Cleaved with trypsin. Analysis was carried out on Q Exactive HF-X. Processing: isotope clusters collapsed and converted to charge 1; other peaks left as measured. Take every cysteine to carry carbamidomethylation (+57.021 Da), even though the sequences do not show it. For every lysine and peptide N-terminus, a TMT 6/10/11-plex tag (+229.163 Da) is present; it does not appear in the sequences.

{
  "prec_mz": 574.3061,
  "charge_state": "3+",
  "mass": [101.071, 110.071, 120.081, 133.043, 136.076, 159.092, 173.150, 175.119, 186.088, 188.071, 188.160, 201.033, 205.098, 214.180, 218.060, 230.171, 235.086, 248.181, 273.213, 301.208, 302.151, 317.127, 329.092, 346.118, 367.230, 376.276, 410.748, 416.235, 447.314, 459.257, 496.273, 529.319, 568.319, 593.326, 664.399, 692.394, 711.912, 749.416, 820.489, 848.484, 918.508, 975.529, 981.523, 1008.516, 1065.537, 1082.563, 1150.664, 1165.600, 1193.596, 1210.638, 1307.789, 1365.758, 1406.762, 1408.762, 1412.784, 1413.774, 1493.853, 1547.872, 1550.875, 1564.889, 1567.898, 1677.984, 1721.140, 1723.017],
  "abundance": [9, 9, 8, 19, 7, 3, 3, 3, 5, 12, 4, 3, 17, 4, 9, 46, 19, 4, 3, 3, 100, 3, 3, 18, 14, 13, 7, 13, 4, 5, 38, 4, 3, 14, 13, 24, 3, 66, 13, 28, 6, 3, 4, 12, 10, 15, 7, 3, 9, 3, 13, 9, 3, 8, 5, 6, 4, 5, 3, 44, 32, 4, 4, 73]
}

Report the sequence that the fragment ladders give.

The precursor's neutral mass is 1719.896 Da, given m/z 574.3061 and charge 3+.

Series: b; read from: N-terminus; start: a proton (1.007):
b1 367.230: +366.223 = H with the terminal +229.16
b2 496.273: +129.043 = E
b3 593.326: +97.053 = P
b4 692.394: +99.068 = V
b5 749.416: +57.022 = G
b6 848.484: +99.068 = V
b7 1008.516: +160.032 = C(+57.02)
b8 1065.537: +57.021 = G
b9 1193.596: +128.059 = Q
Gap between the last b ion and the whole peptide (MH+, less water): 509.30 = a stretch of undetermined residues

Partial sequence: HEPVGVCGQ(509.30 Da).

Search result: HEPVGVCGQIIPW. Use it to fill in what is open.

509.30 = IIPW (calculated 509.300)
The peptide's calculated mass is 1719.897 Da.

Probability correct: 0.99
Explained peaks:
- immonium Q, 101.071
- immonium H, 110.071
- immonium C(cam), 133.043
- immonium W, 159.092
- y1, 205.098
- tag ion, 230.171
- y2, 302.151
- GVC internal, 317.127
- CGQ internal, 346.118
- b1, 367.230
- b2, 496.273
- b3, 593.326
- a4, 664.399
- b4, 692.394
- b5, 749.416
- a6, 820.489
- b6, 848.484
- b7, 1008.516
- b8, 1065.537
- a9, 1165.600
- b9, 1193.596